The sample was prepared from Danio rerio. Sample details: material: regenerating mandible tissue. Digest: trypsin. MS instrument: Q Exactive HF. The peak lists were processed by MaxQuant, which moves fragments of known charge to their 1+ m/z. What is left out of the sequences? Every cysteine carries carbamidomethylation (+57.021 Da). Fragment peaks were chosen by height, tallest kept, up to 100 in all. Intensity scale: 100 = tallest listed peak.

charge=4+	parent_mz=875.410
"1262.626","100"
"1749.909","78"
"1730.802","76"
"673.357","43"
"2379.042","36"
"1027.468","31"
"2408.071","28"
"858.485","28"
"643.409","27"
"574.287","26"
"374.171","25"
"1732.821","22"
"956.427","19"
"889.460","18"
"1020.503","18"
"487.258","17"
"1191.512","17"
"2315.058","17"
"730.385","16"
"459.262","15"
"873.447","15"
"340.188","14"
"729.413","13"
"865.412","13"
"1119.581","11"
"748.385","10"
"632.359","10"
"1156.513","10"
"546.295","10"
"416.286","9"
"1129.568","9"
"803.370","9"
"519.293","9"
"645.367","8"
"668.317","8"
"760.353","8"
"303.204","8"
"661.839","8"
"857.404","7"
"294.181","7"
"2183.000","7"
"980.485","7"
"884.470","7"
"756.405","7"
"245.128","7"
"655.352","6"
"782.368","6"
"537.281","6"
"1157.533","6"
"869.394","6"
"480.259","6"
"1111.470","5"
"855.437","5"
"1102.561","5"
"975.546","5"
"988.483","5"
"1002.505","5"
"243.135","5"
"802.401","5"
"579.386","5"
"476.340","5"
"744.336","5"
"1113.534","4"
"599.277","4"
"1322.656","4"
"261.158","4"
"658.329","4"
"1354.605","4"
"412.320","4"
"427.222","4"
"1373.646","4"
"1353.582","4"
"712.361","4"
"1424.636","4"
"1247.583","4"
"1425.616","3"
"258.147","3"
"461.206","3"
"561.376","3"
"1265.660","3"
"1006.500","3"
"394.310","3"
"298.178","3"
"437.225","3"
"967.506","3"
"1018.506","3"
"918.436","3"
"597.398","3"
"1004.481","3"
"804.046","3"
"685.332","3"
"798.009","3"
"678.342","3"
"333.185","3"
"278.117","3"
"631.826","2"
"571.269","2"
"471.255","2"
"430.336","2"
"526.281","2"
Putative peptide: IGYNPASVAFVPISGWHGDNM(+15.99)LEASSNMGWFK [0.90]
Elemental formula: C159H228N40O46S2; Matched intensity: 15%; Bonds covered: 13 of 31; Organism: Danio rerio; Measured neutral mass: 3497.611 Da; Order taken from the database: I1-V8, P12-L22, F31-K32
Interpreted peaks:
1027.468	y9
956.427	y8
1020.503	b10
873.447	b9
1119.581	b11
1156.513	y10
668.317	y5
294.181	y2
782.368	y6
537.281	y4
869.394	y7
480.259	y3
855.437	b9-H2O
1102.561	b11-NH3
1002.505	b10-H2O
802.401	b8
599.277	b6-NH3
685.332	b7-H2O